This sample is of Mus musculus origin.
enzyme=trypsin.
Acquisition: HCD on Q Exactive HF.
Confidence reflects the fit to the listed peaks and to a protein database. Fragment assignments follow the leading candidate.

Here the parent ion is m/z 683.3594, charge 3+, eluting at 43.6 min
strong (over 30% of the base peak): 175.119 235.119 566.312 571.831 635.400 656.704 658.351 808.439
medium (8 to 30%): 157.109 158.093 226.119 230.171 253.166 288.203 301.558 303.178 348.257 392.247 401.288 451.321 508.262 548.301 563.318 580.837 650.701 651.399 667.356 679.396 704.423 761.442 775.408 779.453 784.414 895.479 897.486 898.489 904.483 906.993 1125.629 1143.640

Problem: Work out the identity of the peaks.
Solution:
ion	m/z
y(1)-18	157.11
y(1)-17	158.09
y(1)	175.12
int PQ	226.12
int PH	235.12
y(2)	288.20
b(1)	392.25
y(3)	401.29
y(8)(2+)	508.26
b(3)-18	548.30
b(3)	566.31
y(10)-98(2+)	571.83
y(5)	635.40
prec-98(3+)	650.70
a(4)	651.40
b(10)-98(2+)	658.35
b(4)	679.40
y(6)-98	704.42
y(7)-98	761.44
b(12)-98(2+)	775.41
b(5)	808.44

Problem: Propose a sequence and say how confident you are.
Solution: (+304.21)-SSSLEPQRGS(+79.97)PHLLR - 0.99

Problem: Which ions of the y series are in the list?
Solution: y1, y2, y3, y5 and y8.

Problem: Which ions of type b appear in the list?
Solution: b1, b3, b4 and b5.

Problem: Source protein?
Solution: Transmembrane and coiled-coil domains protein 2 (Tmcc2, Q80W04), residues 180 to 194.